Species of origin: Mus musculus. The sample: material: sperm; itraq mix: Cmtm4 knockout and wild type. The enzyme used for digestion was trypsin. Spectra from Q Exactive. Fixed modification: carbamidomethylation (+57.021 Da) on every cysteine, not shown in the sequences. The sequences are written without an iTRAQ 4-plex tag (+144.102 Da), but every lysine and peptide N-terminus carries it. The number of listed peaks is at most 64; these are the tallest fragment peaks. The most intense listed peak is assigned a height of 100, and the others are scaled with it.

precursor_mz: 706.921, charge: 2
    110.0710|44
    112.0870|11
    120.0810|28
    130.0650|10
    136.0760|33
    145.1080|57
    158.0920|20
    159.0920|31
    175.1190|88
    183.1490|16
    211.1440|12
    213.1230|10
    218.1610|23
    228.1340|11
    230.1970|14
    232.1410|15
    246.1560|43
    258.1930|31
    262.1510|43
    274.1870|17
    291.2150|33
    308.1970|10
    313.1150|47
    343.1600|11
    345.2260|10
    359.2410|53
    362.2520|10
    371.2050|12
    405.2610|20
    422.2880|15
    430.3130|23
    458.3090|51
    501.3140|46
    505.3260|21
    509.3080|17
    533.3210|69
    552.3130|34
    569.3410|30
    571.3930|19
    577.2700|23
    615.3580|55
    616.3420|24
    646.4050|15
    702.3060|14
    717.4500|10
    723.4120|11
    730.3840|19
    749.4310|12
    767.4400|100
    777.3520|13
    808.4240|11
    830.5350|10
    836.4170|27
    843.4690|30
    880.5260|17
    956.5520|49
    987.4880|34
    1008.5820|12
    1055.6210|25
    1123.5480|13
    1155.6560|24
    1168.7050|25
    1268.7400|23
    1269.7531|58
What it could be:
1) LFQLPTPPLSR, 99%
Calculated mass: 1411.8309 Da
Backbone bonds with an ion: 7 of 10
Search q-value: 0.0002
Measured neutral mass: 1411.827 Da
Stretches of unproven order: P5-T6, P7-L9
Annotation:
- y(1), 175.1190
- y(2), 262.1510
- y(5), 569.3410
- y(7), 767.4400
- y(8), 880.5260
- y(9), 1008.5820
- y(10), 1155.6560
- b(1), 258.1930
- b(2), 405.2610
- b(3), 533.3210
- b(4), 646.4050
- y(1)-NH3, 158.0920
- y(5)-NH3, 552.3130
- y(7)-H2O, 749.4310
- a(1), 230.1970
- a(3), 505.3260
- internal PPL, 308.1970
- imm R-NH3, 112.0870
- imm F, 120.0810
- tag ion, 145.1080